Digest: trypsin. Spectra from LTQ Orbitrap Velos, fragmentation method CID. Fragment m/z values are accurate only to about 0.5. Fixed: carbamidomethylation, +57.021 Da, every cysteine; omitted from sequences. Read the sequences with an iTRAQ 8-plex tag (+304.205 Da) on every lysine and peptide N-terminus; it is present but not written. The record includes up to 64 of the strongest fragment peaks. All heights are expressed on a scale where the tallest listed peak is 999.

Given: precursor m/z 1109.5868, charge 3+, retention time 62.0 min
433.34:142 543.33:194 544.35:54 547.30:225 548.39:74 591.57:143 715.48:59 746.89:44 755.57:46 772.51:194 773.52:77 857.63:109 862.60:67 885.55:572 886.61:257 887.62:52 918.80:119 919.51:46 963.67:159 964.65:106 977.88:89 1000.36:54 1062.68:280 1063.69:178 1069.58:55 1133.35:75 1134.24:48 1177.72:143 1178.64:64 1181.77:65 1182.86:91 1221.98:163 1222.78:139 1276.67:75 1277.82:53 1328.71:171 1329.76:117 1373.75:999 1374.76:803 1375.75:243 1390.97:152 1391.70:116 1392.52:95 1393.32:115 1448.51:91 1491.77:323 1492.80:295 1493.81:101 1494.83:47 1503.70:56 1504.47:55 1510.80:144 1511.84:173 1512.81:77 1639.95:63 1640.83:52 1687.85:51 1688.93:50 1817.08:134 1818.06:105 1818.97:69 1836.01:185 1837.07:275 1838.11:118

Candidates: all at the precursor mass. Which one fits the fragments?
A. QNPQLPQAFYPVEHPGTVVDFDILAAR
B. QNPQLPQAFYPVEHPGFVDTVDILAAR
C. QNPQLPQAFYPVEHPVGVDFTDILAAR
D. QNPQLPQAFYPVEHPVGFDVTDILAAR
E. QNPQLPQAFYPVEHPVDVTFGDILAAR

E (QNPQLPQAFYPVEHPVDVTFGDILAAR).

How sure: 0.99
Fragment ions:
m/z 543.33: y5
m/z 715.48: y7
m/z 862.60: y8
m/z 963.67: y9
m/z 1062.68: y10
m/z 1177.72: y11
m/z 1276.67: y12
m/z 1373.75: y13
m/z 1510.80: y14
m/z 1639.95: y15
m/z 1836.01: y17
m/z 918.80: y17++
m/z 1000.36: y18++
m/z 1221.98: y22++
m/z 1390.97: y25++
m/z 433.34: b1
m/z 547.30: b2
m/z 772.51: b4
m/z 885.55: b5
m/z 1181.77: b8
m/z 591.57: b8++
m/z 1328.71: b9
m/z 1491.77: b10
m/z 1687.85: b12
m/z 1817.08: b13
m/z 977.88: b14++
m/z 1133.35: b17++
m/z 1182.86: b18++
m/z 857.63: a5
m/z 544.35: y5 iso1
m/z 548.39: b2 iso1
m/z 773.52: b4 iso1
m/z 886.61: b5 iso1
m/z 964.65: y9 iso1
m/z 1063.69: y10 iso1
m/z 1178.64: y11 iso1
m/z 1277.82: y12 iso1
m/z 1329.76: b9 iso1
m/z 1374.76: y13 iso1
m/z 1492.80: b10 iso1
m/z 1640.83: y15 iso1
m/z 1688.93: b12 iso1
m/z 1818.06: b13 iso1